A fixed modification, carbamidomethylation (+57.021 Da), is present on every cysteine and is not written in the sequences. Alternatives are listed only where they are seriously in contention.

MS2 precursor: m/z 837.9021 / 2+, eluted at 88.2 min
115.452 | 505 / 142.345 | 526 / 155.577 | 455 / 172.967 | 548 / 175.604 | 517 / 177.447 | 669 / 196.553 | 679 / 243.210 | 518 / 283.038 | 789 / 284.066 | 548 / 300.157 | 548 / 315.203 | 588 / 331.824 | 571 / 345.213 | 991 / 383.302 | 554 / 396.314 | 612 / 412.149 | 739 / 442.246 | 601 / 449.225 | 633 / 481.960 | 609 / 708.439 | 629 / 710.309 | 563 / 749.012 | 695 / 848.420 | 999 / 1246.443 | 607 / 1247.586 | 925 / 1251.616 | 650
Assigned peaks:
  345.213 y3 +PTK
  848.420 y8
  1247.586 y12
  300.157 b3 +DAL
  710.309 b7-H2O
Putative peptide: DALQGNEVGSIMDPTK
Est. probability: 90%
Other contenders: n/a
Molecular formula: C69H115N19O27S
Calculated mass: 1673.7931 Da
Intensity explained: 23%
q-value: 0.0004

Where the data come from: The sample originates from Sparus aurata. Cleaved with trypsin. The data come from Q Exactive.